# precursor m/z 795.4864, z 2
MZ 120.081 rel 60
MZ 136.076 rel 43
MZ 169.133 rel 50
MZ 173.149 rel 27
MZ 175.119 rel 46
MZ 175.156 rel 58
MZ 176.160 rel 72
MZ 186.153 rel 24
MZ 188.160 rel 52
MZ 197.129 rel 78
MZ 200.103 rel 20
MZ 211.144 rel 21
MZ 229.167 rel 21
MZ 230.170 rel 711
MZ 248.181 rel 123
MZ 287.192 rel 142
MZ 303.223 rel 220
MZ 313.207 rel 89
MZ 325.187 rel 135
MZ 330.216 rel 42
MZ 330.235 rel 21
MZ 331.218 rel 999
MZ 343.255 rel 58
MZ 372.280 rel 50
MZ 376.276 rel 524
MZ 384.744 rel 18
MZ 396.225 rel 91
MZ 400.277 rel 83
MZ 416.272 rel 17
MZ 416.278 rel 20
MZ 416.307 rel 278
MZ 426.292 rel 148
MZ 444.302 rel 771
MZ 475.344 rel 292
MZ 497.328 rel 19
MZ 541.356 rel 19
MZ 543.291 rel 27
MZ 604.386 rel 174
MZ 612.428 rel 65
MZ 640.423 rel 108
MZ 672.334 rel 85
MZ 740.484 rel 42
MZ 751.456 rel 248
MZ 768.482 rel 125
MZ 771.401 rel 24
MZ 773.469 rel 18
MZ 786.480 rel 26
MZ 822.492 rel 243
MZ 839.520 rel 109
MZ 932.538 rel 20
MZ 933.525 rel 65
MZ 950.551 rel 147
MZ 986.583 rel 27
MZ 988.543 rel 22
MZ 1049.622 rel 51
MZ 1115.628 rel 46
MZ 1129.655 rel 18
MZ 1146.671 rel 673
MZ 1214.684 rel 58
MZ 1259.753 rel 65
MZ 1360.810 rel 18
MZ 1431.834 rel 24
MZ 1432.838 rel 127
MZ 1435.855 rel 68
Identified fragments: 120.081 = imm. F | 169.133 = internal-PV-CO | 197.129 = internal-PV | 200.103 = internal-QA | 211.144 = internal-IP | 230.170 = cleaved tag | 303.223 = a1 | 325.187 = internal-PVQ | 331.218 = b1 | 376.276 = y1 | 396.225 = internal-PVQA | 416.307 = a2 | 426.292 = b2-H2O | 444.302 = b2 | 475.344 = y2 | 541.356 = b3 | 543.291 = internal-PVQAF | 604.386 = y3 | 612.428 = a4 | 640.423 = b4 | 672.334 = internal-PVQAFE | 740.484 = a5 | 751.456 = y4 | 768.482 = b5 | 786.480 = prec-H2O^2 | 822.492 = y5 | 839.520 = b6 | 932.538 = y6-H2O | 933.525 = y6-NH3 | 950.551 = y6 | 986.583 = b7 | 1049.622 = y7 | 1115.628 = b8 | 1129.655 = y8-NH3 | 1146.671 = y8 | 1259.753 = y9
Call: [+229.1629]-TIPVQAFEVK[+229.1629] (very high)
Elemental formula: C69[13C]8H126N14[15N]2O19
Precursor mass error: -0.7 ppm
Intensity explained: 83%
Backbone bonds with an ion: 9 of 9
Neutral mass: 1588.958 Da
Residues the ladder does not order: none

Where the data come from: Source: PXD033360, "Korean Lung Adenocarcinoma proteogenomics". Organism of origin: Homo sapiens. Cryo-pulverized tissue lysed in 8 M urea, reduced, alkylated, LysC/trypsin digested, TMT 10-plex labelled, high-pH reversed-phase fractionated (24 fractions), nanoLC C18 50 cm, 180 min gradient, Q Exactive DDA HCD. The sample: material: lung tissue; clinical group: never-smoker lung adenocarcinoma without EGFR or ALK alteration; extract: tryptic peptides, high-pH reversed-phase fraction, global proteome; fraction: 13. Digested with trypsin. Fragmentation: HCD; instrument: Q Exactive.